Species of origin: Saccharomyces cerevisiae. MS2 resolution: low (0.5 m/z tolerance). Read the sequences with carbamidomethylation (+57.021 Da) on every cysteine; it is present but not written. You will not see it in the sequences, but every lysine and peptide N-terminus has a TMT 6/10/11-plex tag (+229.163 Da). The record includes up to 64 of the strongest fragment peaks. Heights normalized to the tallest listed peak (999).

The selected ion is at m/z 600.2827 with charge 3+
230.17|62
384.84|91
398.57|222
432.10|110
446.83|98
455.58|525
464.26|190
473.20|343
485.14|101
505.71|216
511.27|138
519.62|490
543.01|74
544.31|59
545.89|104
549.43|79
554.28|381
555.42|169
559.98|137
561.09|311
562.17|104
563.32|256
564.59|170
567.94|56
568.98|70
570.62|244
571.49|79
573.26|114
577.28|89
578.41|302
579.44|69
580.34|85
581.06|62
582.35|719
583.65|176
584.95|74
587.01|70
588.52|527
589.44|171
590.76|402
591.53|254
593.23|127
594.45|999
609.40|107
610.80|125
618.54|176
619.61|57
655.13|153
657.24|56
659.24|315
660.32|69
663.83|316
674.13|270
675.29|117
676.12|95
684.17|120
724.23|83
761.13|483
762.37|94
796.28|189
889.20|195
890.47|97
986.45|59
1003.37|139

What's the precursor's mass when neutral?
Mass (neutral) 1797.826 Da, computed as (m/z − 1.00728) × 3.

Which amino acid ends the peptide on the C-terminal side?
Arginine (R).

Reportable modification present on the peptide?
No, there is none to report.

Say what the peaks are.
b5^2 at 398.57 | y3 at 432.10 | b6^2 at 455.58 | b2 at 473.20 | b7^2 at 519.62 | y4-18 at 543.01 | b3 at 544.31 | b8-18^2 at 554.28 | y4 at 561.09 | y4 iso1 at 562.17 | b8^2 at 563.32 | y9^2 at 570.62 | parent-18^3 at 594.45 | b9-18^2 at 610.80 | y5-17 at 657.24 | b4 at 659.24 | b4 iso1 at 660.32 | y11^2 at 663.83 | y5 at 674.13 | y5 iso1 at 675.29 | b10^2 at 684.17 | y6 at 761.13 | b5 at 796.28 | y7 at 889.20 | y8 at 1003.37

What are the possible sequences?
* QDADHNQSIECPR (prob. 0.99)

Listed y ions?
y3, y4, y5, y6, y7, y8, y9 and y11.

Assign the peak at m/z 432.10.
You are looking at y3 at m/z 432.10, which corresponds to the last 3 residues (CPR), charge 1+.